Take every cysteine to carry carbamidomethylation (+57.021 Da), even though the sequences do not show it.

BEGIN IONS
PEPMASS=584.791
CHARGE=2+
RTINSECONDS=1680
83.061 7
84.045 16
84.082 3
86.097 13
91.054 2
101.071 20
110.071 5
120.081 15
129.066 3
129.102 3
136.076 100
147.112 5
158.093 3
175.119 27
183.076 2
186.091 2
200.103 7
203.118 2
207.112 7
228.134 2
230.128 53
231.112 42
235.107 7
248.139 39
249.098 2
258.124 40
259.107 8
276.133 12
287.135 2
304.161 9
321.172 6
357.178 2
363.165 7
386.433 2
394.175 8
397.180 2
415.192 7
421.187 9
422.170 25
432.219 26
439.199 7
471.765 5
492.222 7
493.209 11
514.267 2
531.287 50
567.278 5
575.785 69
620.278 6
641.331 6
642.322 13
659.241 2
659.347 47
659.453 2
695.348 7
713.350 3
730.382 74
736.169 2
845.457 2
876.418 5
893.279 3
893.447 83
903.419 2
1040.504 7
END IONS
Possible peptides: {"QFYAQVQER": 0.99}
Matched intensity: 80%
Bond coverage: 7 of 8
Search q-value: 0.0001
Source protein: Transketolase (TGGT1_318310, S7VTA7)
Location: 324-332
Taxon: Toxoplasma gondii
Precursor neutral mass: 1167.567 Da
Order not shown by the fragments: Q1-F2
Assigned peaks: 84.045 [Imm-E-H2O], 101.071 [a1], 120.081 [Imm-F], 136.076 [Imm-Y], 158.093 [y1-NH3], 175.119 [y1], 200.103 [internal AQ], 207.112 [internal YA-CO], 228.134 [internal QV], 235.107 [internal YA], 248.139 [a2], 258.124 [b2-H2O], 259.107 [b2-NH3], 276.133 [b2], 287.135 [y2-NH3], 304.161 [y2], 321.172 [y5-H2O²⁺], 357.178 [internal VQE], 363.165 [internal YAQ], 415.192 [y3-NH3], 421.187 [b3-H2O], 422.170 [b3-NH3], 432.219 [y3], 439.199 [b3], 492.222 [b4-H2O], 493.209 [b4-NH3], 514.267 [y4-NH3], 531.287 [y4], 575.785 [prec-H2O²⁺], 620.278 [b5-H2O], 641.331 [y5-H2O], 642.322 [y5-NH3], 659.347 [y5], 713.350 [y6-NH3], 730.382 [y6], 876.418 [y7-NH3], 893.447 [y7]

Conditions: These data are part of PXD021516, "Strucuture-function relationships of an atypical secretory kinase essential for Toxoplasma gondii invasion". Organism(s): Toxoplasma gondii GT1. RON4 immunoprecipitate run into SDS-PAGE gel, in-gel trypsin digestion, nanoLC (Easy nLC 1000, C18) on Q Exactive Plus Orbitrap. The enzyme used for digestion was trypsin. The mass spectrometer used for acquisition was Q Exactive Plus.